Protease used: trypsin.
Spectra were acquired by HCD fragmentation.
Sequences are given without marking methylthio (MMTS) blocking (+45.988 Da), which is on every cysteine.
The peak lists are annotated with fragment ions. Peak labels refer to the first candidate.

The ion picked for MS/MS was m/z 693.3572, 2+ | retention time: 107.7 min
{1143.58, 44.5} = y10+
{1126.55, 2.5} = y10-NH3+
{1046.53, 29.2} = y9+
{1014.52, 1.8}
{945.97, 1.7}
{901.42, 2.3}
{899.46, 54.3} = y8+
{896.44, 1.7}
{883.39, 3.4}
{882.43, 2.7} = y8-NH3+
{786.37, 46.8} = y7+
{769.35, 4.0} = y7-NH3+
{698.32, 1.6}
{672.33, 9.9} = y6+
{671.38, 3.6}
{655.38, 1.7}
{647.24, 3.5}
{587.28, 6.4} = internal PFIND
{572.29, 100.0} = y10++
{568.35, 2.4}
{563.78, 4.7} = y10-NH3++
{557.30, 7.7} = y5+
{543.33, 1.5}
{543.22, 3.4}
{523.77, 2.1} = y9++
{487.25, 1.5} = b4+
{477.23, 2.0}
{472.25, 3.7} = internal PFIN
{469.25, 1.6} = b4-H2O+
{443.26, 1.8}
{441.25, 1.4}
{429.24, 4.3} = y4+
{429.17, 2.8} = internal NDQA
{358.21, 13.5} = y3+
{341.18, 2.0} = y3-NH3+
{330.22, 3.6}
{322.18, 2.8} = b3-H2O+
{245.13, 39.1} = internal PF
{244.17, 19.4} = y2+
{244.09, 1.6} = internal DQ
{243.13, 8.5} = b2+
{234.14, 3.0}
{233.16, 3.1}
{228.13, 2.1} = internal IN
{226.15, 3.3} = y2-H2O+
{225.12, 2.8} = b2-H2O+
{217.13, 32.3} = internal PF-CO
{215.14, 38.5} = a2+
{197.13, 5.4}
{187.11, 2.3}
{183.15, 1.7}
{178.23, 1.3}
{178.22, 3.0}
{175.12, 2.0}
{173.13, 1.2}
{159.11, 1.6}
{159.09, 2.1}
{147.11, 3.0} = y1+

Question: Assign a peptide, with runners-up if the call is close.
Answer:
  EIPFINDQANPK	0.99

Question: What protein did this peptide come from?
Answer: PHD finger protein 3 (Phf3, B2RQG2), residues 1473 to 1484.